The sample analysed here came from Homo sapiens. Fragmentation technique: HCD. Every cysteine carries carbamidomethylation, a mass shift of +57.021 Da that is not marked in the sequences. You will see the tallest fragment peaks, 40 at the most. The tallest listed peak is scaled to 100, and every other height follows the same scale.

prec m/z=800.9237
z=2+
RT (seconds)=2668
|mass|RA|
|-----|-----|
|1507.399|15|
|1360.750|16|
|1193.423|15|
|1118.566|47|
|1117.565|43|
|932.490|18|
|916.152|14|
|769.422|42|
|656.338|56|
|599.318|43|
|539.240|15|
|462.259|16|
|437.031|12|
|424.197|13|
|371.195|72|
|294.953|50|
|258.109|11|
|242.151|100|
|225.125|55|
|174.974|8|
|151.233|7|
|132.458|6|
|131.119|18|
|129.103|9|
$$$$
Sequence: LQEINAYIGHSVEK
P(correct): 0.99
Molecular formula: C71H113N19O23 | Intensity explained: 73% | Source protein: Cytochrome P450 2B6 (CYP2B6, P20813) | Location: 238-251 | Taxon: Homo sapiens
Fragment ions: 462.259 y4, 599.318 y5, 656.338 y6, 769.422 y7, 932.490 y8, 1117.565 y10, 242.151 b2, 371.195 b3, 129.103 y1-H2O, 225.125 b2-NH3, 258.109 int(QE), 1118.566 y10 iso1